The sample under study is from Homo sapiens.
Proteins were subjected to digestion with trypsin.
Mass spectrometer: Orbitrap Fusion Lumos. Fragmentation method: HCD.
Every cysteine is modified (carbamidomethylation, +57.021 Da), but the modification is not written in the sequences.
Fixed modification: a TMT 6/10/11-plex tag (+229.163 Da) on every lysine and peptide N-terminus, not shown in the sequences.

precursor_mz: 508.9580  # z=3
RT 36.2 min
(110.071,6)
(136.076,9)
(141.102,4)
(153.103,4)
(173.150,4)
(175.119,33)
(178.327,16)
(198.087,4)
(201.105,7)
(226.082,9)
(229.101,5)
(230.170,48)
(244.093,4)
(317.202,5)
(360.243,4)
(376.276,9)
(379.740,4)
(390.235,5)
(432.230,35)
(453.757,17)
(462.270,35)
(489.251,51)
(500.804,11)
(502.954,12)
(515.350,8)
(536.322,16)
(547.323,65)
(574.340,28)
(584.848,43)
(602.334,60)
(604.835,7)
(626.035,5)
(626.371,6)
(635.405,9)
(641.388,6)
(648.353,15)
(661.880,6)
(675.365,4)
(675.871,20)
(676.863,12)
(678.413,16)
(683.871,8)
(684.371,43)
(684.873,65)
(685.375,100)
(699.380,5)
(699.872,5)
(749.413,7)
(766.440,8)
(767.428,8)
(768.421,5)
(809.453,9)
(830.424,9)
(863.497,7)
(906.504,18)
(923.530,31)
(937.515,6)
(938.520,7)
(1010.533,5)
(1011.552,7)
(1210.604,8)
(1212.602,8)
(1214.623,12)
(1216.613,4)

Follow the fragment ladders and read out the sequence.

Precursor m/z 508.9580 at 3+ works out to 1523.852 Da neutral mass.

b-ion ladder, read starting at the N-terminus, from a single proton (1.007):
b1 317.202: +316.195 = S with the terminal +229.16
b2 432.230: +115.028 = D
b3 489.251: +57.021 = G
b4 602.334: +113.083 = L/I
b5 699.380: +97.046 = P
b6 830.424: +131.044 = M
Between the last b ion and the whole peptide (MH+ - H2O): 676.42 = a stretch of undetermined residues

Partial sequence: SDGLPM[676.42 Da]. Any L could be I.

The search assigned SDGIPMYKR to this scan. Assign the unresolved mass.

The gap of 676.42 is YK(tmt)R, calculated 676.422.
Calculated mass 1523.854 Da; observed 1523.852 Da.

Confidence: 0.99
Peak identities: y1 at 175.119, y5 at 923.530, y5 2+ at 462.270, y7 2+ at 547.323, y8 2+ at 604.835, b1 at 317.202, b2 at 432.230, b3 at 489.251, b4 at 602.334, b5 at 699.380, b6 at 830.424, y2-NH3 at 515.350, y3-NH3 at 678.413, y4-NH3 at 809.453, y5-NH3 at 906.504, y5-NH3 2+ at 453.757, a4 at 574.340, precursor-H2O 3+ at 502.954, int. PM-CO at 201.105, int. PM at 229.101, imm Y at 136.076, intact tag at 230.170